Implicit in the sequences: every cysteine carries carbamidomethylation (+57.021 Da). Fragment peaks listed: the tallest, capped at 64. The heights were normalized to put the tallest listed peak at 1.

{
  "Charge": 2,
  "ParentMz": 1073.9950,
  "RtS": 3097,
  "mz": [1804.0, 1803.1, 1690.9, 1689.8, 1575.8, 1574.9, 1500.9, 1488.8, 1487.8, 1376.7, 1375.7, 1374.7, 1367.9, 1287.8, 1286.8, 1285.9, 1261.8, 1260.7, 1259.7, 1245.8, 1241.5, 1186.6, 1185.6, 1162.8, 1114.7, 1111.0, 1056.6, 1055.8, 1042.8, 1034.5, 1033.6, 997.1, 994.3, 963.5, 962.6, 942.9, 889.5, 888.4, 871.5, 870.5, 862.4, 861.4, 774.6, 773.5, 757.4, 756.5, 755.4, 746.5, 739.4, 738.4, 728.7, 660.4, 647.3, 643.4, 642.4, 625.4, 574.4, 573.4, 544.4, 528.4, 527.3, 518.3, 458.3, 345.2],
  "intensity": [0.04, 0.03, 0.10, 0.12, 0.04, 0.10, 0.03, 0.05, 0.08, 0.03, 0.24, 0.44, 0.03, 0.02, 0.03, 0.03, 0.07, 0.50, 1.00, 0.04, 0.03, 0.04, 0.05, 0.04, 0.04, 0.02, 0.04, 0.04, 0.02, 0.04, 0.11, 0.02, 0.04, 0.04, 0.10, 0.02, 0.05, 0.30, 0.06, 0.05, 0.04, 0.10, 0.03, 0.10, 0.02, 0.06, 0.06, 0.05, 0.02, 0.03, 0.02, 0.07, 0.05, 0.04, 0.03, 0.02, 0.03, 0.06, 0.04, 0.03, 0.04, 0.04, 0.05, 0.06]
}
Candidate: MNVIDSLDPEATDVEDIDR, almost certain
Modified residues: none
Monoisotopic mass: 2145.9736 Da
Precursor error: +0.9 ppm
Backbone bonds with an ion: 12 of 18
Protein match: Uncharacterized protein YfjT (yfjT, O35041)
Measured neutral mass: 2145.975 Da
Ion assignments: 518.3 -> y4, 647.3 -> y5, 746.5 -> y6, 861.4 -> y7, 962.6 -> y8, 1033.6 -> y9, 1259.7 -> y11, 1374.7 -> y12, 1487.8 -> y13, 1574.9 -> y14, 1689.8 -> y15, 345.2 -> b3, 458.3 -> b4, 573.4 -> b5, 660.4 -> b6, 773.5 -> b7, 888.4 -> b8, 1114.7 -> b10, 1185.6 -> b11, 1286.8 -> b12, 1500.9 -> b14, 642.4 -> b6-H2O, 643.4 -> b6-NH3, 755.4 -> b7-H2O, 756.5 -> b7-NH3, 870.5 -> b8-H2O, 871.5 -> b8-NH3, 757.4 -> b7-NH3 iso1, 774.6 -> b7 iso1, 862.4 -> y7 iso1, 889.5 -> b8 iso1, 963.5 -> y8 iso1, 1034.5 -> y9 iso1, 1186.6 -> b11 iso1, 1260.7 -> y11 iso1, 1287.8 -> b12 iso1, 1375.7 -> y12 iso1, 1488.8 -> y13 iso1, 1575.8 -> y14 iso1, 1690.9 -> y15 iso1

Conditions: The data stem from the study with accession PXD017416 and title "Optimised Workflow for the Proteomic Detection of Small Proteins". Species of origin: Bacillus subtilis subsp. subtilis str. 168. Recorded for this sample: strain: 168 trp+; material: cells (intracellular proteins); extract: Arg-C digest; method: LTQ Orbitrap Elite, CID. Which fragmentation method? CID. Fragment tolerance: 0.5 m/z.